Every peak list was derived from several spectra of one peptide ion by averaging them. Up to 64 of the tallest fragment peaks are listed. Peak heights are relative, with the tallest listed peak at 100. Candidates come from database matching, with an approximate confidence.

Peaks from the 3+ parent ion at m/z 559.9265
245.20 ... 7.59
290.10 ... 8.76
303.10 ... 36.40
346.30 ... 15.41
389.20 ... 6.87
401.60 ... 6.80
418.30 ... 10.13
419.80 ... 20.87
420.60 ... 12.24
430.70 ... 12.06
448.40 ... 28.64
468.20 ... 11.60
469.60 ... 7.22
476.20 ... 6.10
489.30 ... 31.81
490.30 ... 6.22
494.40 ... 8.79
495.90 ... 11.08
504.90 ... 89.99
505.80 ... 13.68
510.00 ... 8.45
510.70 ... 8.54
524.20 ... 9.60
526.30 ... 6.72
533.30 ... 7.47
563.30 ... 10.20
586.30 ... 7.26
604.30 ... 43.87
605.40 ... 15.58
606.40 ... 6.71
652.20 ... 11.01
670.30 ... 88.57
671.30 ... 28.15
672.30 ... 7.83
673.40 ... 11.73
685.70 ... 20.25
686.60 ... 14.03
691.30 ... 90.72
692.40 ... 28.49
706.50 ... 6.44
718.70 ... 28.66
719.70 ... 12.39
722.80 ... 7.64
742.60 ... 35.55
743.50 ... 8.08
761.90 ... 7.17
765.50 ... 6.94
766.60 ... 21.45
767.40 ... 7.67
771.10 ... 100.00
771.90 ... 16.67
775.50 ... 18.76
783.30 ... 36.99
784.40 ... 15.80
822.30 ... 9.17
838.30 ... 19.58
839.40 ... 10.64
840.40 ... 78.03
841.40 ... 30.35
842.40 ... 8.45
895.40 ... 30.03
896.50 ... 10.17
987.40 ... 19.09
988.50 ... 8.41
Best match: HGLC[Carbamidomethyl]SDLGFSDADRK
How sure: almost certain, 99%
Modifications: carbamidomethylation on C4
Calculated mass: 1676.7577 Da
Intensity explained: 78%
Bonds covered: 13 of 14
Source protein: Adenylyl-sulfate kinase (cysC, P0A6J1)
Taxon: Escherichia coli
Annotated peaks:
245.20 ... 7.59 = y4++
290.10 ... 8.76 = b3-H2O+
303.10 ... 36.40 = y2+
346.30 ... 15.41 = y6++
389.20 ... 6.87 = n/a
401.60 ... 6.80 = n/a
418.30 ... 10.13 = y3+
419.80 ... 20.87 = y7++
420.60 ... 12.24 = n/a
430.70 ... 12.06 = n/a
448.40 ... 28.64 = y8++
468.20 ... 11.60 = b4+
469.60 ... 7.22 = n/a
476.20 ... 6.10 = n/a
489.30 ... 31.81 = y4+
490.30 ... 6.22 = y4+ iso1
494.40 ... 8.79 = b9++
495.90 ... 11.08 = n/a
504.90 ... 89.99 = y9++
505.80 ... 13.68 = n/a
510.00 ... 8.45 = n/a
510.70 ... 8.54 = n/a
524.20 ... 9.60 = n/a
526.30 ... 6.72 = n/a
533.30 ... 7.47 = n/a
563.30 ... 10.20 = n/a
586.30 ... 7.26 = n/a
604.30 ... 43.87 = y5+
605.40 ... 15.58 = y5+ iso1
606.40 ... 6.71 = n/a
652.20 ... 11.01 = b6-H2O+
670.30 ... 88.57 = b6+
671.30 ... 28.15 = b6+ iso1
672.30 ... 7.83 = n/a
673.40 ... 11.73 = n/a
685.70 ... 20.25 = y12++
686.60 ... 14.03 = n/a
691.30 ... 90.72 = y6+
692.40 ... 28.49 = y6+ iso1
706.50 ... 6.44 = n/a
718.70 ... 28.66 = n/a
719.70 ... 12.39 = n/a
722.80 ... 7.64 = n/a
742.60 ... 35.55 = y13++
743.50 ... 8.08 = n/a
761.90 ... 7.17 = y14-H2O++
765.50 ... 6.94 = n/a
766.60 ... 21.45 = b14++
767.40 ... 7.67 = n/a
771.10 ... 100.00 = y14++
771.90 ... 16.67 = n/a
775.50 ... 18.76 = n/a
783.30 ... 36.99 = b7+
784.40 ... 15.80 = b7+ iso1
822.30 ... 9.17 = b8-H2O+
838.30 ... 19.58 = y7+
839.40 ... 10.64 = y7+ iso1
840.40 ... 78.03 = b8+
841.40 ... 30.35 = b8+ iso1
842.40 ... 8.45 = n/a
895.40 ... 30.03 = y8+
896.50 ... 10.17 = y8+ iso1
987.40 ... 19.09 = b9+
988.50 ... 8.41 = b9+ iso1

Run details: The sample comes from Escherichia coli. For these spectra the fragmentation method was CID. Expect fragment mass errors of up to 0.5 m/z.